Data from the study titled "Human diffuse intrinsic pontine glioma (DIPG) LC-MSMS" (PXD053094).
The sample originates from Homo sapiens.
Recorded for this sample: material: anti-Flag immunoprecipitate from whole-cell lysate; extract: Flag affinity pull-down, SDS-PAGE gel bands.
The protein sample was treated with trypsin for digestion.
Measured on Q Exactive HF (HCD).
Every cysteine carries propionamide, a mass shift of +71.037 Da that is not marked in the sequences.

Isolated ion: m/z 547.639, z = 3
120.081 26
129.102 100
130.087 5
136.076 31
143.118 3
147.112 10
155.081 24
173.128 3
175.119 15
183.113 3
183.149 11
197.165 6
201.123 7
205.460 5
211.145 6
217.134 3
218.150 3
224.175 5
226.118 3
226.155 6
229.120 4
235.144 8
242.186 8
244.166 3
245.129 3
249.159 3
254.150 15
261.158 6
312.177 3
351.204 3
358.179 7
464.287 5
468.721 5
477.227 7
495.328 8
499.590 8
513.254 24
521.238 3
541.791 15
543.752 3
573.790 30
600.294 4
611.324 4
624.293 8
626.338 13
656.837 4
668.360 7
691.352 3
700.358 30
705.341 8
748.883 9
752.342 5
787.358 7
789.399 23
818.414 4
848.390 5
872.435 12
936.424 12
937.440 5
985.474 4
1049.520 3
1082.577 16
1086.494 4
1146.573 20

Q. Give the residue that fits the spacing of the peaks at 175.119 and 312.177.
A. A difference of 137.058 is observed; it matches histidine (H), residue mass 137.059.

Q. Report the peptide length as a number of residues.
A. Residue count: 14.

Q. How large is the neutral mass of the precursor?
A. 1639.895 Da, the result of (m/z minus 1.00728) times 3.

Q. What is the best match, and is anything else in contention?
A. KIPGVPIM[+15.9949]YISNHR
Certainty: secure, 99%

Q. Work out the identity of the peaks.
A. y1 175.119 | y2 312.177 | y4 513.254 | y5 626.338 | y6 789.399 | y7++ 468.721 | y8 1049.520 | y9 1146.573 | y9++ 573.790 | y12++ 700.358 | b2 242.186 | b5 495.328 | y7-CH4SO 872.435 | y9-CH4SO 1082.577 | y9-CH4SO++ 541.791 | y12-CH4SO++ 668.360 | y12-H2O++ 691.352 | b2-H2O 224.175 | int. PGV 254.150 | int. PGVP 351.204 | int. PIM[+15.9949] 358.179 | int. PGVPI 464.287 | int. PIM[+15.9949]Y 521.238 | int. PGVPIM[+15.9949] 611.324 | Y immonium 136.076

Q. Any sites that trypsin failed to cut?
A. Missed after K1; count 1.

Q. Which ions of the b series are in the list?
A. b2 and b5.

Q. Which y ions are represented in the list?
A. y1, y2, y4, y5, y6, y7, y8, y9 and y12.